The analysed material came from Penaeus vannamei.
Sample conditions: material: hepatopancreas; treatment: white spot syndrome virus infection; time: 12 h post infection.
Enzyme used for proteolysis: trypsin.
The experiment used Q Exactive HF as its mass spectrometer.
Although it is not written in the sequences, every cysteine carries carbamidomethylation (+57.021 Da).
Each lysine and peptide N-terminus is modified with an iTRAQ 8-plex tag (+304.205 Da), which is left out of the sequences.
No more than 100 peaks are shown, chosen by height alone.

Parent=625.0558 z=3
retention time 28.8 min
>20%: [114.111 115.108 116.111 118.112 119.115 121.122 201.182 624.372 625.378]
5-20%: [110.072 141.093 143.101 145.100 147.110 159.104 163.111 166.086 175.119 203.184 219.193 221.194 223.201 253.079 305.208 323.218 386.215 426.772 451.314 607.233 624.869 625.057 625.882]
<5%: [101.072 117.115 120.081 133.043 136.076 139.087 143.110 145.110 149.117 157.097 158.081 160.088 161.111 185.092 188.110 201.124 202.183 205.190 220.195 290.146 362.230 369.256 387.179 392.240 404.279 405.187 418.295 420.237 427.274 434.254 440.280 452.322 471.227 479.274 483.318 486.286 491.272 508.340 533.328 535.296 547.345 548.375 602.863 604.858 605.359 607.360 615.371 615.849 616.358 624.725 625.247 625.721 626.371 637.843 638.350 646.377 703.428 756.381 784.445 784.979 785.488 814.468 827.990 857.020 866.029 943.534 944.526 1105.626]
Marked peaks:
451.314	y1 +K
369.256	b1^2 +K
426.772	b2^2 +D
483.318	b3^2 +L
547.345	b4^2 +Q
604.858	b5^2 +D
646.377	b6-18^2
625.057	prec^3
101.072	immonium Q
114.111	reporter
115.108	reporter
116.111	reporter
117.115	reporter
118.112	reporter
119.115	reporter
121.122	reporter
427.274	b2^2 13C
452.322	y1 13C
605.359	b5^2 13C
Candidate sequences:
1. KDLQDTLK | 85%
Calculated mass: 1872.1448 Da | Error: +0.4 ppm | Cleavages seen: 6 of 7 | Protein match: Dystonin (C7M84_001424, A0A423TTR8) | Species: Penaeus vannamei | Residues the ladder does not order: T6-L7